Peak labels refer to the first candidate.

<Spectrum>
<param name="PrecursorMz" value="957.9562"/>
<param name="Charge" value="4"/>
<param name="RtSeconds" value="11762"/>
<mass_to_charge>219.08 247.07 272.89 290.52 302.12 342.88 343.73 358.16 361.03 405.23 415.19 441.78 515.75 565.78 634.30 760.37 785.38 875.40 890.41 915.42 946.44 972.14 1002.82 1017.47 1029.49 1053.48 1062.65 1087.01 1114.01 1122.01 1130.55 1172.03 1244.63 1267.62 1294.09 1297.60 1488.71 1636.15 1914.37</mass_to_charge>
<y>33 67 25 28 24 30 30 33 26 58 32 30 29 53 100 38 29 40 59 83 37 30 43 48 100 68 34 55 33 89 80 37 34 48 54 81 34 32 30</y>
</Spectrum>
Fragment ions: 634.30 (y6), 1122.01 (y19^2), 915.42 (y15^2), 1297.60 (y11), 1130.55 (b10), 1053.48 (y9), 247.07 (b2), 890.41 (y8), 405.23 (y3), 565.78 (b10^2), 1017.47 (b9), 219.08 (a2), 358.16 (internal LED), 415.19 (internal TGQQ), 785.38 (b14-NH3^2)
Best hit: DMTGQQIKDILEDVADNLFNRDPFYQQGGDMVR
Certainty: fairly high, 90%
Mods: none
Molecular formula: C164H254N46O56S2
Precursor error: +1.9 ppm
Bond coverage: 10 of 32
Protein: Sulfur oxidation protein SoxB (soxB, Q8KDM5)
Taxon: Chlorobaculum tepidum
Neutral mass: 3827.796 Da
Order taken from the database: D1-M2, T3-D9, L11-V14, A15-L18, F19-D22, P23-F24, G28-D30, M31-R33

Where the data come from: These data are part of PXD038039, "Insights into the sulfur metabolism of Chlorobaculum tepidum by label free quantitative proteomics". The sample under study is from Chlorobaculum tepidum TLS. Enzyme used for proteolysis: trypsin. Fragmented by HCD.